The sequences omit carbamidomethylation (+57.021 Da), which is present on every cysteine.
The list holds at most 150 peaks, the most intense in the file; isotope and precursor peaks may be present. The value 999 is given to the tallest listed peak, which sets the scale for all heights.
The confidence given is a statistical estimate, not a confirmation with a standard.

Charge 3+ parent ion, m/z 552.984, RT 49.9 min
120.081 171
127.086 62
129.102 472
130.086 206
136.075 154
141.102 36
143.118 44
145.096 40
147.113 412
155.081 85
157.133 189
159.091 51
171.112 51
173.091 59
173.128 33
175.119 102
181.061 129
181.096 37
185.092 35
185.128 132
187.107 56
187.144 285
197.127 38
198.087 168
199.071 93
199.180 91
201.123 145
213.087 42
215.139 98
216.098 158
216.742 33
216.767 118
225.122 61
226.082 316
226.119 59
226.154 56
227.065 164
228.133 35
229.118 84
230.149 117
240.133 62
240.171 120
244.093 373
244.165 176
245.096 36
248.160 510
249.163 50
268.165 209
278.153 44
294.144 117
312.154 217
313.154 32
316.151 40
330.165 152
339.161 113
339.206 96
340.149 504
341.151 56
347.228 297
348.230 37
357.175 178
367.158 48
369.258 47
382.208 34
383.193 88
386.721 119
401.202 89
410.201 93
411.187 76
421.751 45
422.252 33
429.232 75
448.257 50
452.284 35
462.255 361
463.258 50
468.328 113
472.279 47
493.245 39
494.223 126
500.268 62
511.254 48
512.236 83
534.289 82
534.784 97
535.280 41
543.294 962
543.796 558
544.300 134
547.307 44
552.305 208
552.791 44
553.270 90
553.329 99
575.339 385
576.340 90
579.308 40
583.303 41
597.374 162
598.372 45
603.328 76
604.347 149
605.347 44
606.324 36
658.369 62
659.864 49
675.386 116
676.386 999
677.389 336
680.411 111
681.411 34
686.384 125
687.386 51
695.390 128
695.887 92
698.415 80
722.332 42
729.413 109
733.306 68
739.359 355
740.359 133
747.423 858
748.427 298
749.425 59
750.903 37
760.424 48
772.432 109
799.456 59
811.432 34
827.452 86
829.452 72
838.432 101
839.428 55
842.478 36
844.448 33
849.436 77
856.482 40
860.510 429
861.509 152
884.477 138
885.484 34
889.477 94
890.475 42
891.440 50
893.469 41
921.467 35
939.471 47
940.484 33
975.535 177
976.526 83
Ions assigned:
  147.11 y1
  244.17 y2
  686.38 y6
  849.44 y7
  603.33 y10 2+
  659.86 y11 2+
  695.39 y12 2+
  268.17 b2
  339.21 b3
  452.28 b4
  680.41 b6
  543.29 b9 2+
  129.10 y1-H2O
  130.09 y1-NH3
  226.15 y2-H2O
  750.90 y13-NH3 2+
  534.29 b9-H2O 2+
  534.78 b9-NH3 2+
  240.17 a2
  547.31 p-NH3 3+
  136.08 Imm-Y
  543.80 b9 2+ iso1
  544.30 b9 2+ iso2
  681.41 b6 iso1
  687.39 y6 iso1
  695.89 y12 2+ iso1
Ranked matches: {"[+26.0157]-IQALLDKYNAEKPK": "probable, 85%"}
Mods: an acetaldehyde adduct on the N-terminus | Theoretical neutral mass: 1655.9247 Da | Matched intensity: 23% | Bond coverage: 9 of 13 | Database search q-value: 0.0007 | From protein: Catalase (Cat, P24270) | Neutral mass: 1655.930 Da | Order taken from the database: I1-Q2, L5-D6, A10-K12

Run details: Taxonomy: Mus musculus. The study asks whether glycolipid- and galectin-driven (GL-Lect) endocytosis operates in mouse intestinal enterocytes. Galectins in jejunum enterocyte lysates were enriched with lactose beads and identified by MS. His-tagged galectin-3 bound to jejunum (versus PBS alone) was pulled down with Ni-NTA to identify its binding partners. Recorded for this sample: strain: C57BL/6; material: jejunum enterocytes. Protein digestion was performed with trypsin. Fragmentation: HCD.